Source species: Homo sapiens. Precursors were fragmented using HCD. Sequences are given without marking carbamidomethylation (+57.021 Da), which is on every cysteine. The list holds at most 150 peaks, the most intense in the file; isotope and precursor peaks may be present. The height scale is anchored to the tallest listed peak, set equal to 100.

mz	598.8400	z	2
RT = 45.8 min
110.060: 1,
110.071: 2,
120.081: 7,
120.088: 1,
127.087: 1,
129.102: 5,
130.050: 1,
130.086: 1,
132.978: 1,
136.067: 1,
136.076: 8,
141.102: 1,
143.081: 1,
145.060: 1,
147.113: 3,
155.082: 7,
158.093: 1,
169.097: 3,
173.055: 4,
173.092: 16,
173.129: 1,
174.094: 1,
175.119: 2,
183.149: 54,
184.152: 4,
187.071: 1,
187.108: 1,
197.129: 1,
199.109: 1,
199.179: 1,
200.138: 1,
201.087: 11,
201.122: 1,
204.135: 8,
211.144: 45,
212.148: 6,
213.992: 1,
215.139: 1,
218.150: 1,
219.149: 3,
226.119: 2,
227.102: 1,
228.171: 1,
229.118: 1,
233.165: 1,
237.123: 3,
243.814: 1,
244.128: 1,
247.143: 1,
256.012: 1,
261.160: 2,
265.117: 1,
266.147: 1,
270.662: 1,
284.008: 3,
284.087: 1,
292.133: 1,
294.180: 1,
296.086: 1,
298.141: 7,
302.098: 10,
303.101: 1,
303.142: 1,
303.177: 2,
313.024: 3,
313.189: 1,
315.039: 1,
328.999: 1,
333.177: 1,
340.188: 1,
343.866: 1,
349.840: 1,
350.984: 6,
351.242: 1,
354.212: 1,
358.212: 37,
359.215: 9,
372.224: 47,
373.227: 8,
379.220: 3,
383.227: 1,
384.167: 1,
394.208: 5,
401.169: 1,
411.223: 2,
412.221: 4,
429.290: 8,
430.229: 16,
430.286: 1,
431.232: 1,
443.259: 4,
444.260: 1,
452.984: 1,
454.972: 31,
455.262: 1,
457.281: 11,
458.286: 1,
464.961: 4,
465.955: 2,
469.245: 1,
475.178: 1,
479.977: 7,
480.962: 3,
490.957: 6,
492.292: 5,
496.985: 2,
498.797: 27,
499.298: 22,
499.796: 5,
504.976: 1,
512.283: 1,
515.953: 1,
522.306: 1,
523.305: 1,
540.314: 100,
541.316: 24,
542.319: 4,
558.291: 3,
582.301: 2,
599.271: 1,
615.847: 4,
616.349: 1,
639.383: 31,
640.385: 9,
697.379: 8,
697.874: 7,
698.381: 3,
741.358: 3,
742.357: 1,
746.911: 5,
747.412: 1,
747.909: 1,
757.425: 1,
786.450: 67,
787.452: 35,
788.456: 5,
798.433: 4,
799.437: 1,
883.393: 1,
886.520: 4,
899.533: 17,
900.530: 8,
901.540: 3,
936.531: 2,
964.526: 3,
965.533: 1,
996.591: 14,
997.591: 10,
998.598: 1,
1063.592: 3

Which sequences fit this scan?
AEPLFVPAPGAK
Confidence: very high

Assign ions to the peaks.
Imm-F	120.081
internal PG-CO	127.087
y1-H2O	129.102
y1-NH3	130.086
internal PA-CO	141.102
y1	147.113
internal PG	155.082
internal PA	169.097
a2	173.092
a2 M+1	174.094
internal PL-CO	183.149
internal PL-CO M+1	184.152
internal VP	197.129
internal EP-CO	199.109
y2-H2O	200.138
b2	201.087
y2-NH3	201.122
internal PL	211.144
internal PL M+1	212.148
y2	218.150
internal FV-CO	219.149
internal APG	226.119
internal EP	227.102
internal LF-CO	233.165
internal FV	247.143
internal LF	261.160
y6²⁺	270.662
b3	298.141
internal EPL	340.188
y4-H2O	354.212
internal PLF	358.212
internal PLF M+1	359.215
y4	372.224
y4 M+1	373.227
a4	383.227
internal PAPGA	394.208
b4	411.223
y5	443.259
y5 M+1	444.260
internal PLFV	457.281
internal PLFV M+1	458.286
y10²⁺	498.797
y10²⁺ M+1	499.298
y10²⁺ M+2	499.796
y6	540.314
y6 M+1	541.316
y6 M+2	542.319
b5	558.291
y7	639.383
y7 M+1	640.385
y8	786.450
y8 M+1	787.452
y8 M+2	788.456
y9	899.533
y9 M+1	900.530
y9 M+2	901.540
y10	996.591
y10 M+1	997.591
y10 M+2	998.598

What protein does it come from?
Beta,beta-carotene 15,15'-dioxygenase (BCO1, Q9HAY6), residues 456 to 467.

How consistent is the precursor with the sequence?
Computed m/z 598.8373, giving +4.5 ppm error.

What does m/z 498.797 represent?
m/z 498.797 corresponds to y10²⁺, i.e. the last 10 residues (PLFVPAPGAK), charge 2+.

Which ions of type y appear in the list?
y1, y2, y4, y5, y6, y7, y8, y9 and y10.